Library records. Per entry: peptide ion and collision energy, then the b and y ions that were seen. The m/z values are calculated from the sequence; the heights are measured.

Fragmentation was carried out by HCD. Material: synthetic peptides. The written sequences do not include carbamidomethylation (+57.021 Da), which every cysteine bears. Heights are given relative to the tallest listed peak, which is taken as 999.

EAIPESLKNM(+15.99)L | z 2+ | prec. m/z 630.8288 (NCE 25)
201.087 370 b2
314.171 170 b3
411.224 10 b4
474.247 999 y8²⁺
521.275 40 y4
530.789 110 y9²⁺
565.282 20 b10²⁺
634.359 20 y5
721.391 80 y6
850.434 30 y7
947.487 809 y8
1060.571 10 y9

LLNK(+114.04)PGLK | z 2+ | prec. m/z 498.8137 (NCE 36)
147.113 50 y1
227.175 80 b2
260.197 40 y2
317.218 70 y3
341.218 10 b3
414.271 999 y4
442.272 20 y7²⁺
583.356 10 b4
656.409 120 y5
737.430 10 b6
770.452 230 y6
883.536 100 y7

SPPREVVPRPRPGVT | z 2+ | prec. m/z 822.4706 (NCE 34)
185.092 697 b2
373.208 302 y4
438.246 511 b4
567.289 441 b5
626.362 743 y6
636.370 999 b11²⁺
666.357 302 b6
713.407 302 b13²⁺
730.428 465 y13²⁺
762.942 906 b14²⁺
765.425 767 b7
778.955 558 y14²⁺
862.478 511 b8
978.584 232 y9
1018.579 232 b9
1077.653 302 y10
1206.695 279 y11